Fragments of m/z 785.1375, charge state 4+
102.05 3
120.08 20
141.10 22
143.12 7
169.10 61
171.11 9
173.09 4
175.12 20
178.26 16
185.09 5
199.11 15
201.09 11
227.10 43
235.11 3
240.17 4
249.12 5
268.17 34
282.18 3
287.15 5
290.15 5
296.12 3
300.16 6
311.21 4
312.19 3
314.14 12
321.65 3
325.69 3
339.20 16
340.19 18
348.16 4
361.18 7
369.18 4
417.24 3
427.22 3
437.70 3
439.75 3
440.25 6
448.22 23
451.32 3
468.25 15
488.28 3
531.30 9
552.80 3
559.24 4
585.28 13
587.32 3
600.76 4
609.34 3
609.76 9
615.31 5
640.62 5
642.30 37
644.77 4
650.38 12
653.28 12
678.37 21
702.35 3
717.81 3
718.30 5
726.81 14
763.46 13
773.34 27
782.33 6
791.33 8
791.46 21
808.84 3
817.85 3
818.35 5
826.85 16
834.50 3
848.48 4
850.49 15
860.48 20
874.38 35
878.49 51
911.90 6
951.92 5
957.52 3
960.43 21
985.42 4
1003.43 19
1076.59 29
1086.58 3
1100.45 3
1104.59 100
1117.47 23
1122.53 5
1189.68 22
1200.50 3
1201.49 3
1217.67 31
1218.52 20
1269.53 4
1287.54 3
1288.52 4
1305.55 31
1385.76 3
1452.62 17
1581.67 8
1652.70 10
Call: [TMTpro]-LNFLSPELPAVAEFSTNETMGHSADR
Chance of being right: 90%
Error: -8.0 ppm | Matched intensity: 48% | Backbone bonds with an ion: 17 of 25 | From protein: Trifunctional enzyme subunit beta, mitochondrial (Hadhb, Q99JY0) | Location: 205-230 | Precursor neutral mass: 3136.521 Da | Order not fixed by the main ion series: L1-L8, A10-V11
Annotated peaks: imm E = 102.05, imm F = 120.08, y1 = 175.12, int(PAV) = 268.17, int(LPA) = 282.18, y2 = 290.15, int(SPE-H2O) = 296.12, int(VAE) = 300.16, int(SPE) = 314.14, y6++ = 321.65, int(PAVA) = 339.20, int(PEL) = 340.19, int(AEF) = 348.16, y3 = 361.18, int(LSPE) = 427.22, y8++ = 437.70, y4 = 448.22, int(PAVAE) = 468.25, y10++ = 559.24, y5 = 585.28, y11-H2O++ = 600.76, y11++ = 609.76, int(PAVAEF) = 615.31, y18+++ = 640.62, y6 = 642.30, y12-NH3++ = 644.77, y12++ = 653.28, y13-H2O++ = 717.81, y13-NH3++ = 718.30, y13++ = 726.81, y7 = 773.34, y14-H2O++ = 782.33, y14++ = 791.33, y15-H2O++ = 817.85, y15-NH3++ = 818.35, y15++ = 826.85, y8 = 874.38, y17++ = 911.90, y18-NH3++ = 951.92, y18++ = 960.43, y9-H2O = 985.42, y9 = 1003.43, y10-NH3 = 1100.45, y10 = 1117.47, y11-H2O = 1200.50, y11-NH3 = 1201.49, y11 = 1218.52, y12-H2O = 1287.54, y12-NH3 = 1288.52, y12 = 1305.55, y13 = 1452.62, y14 = 1581.67, y15 = 1652.70

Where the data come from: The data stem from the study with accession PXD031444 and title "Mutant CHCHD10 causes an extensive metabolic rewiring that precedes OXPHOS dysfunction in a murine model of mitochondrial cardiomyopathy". Sample origin: Mus musculus. The sample: material: heart. The digestion used trypsin. Setup: Orbitrap Fusion Lumos, HCD.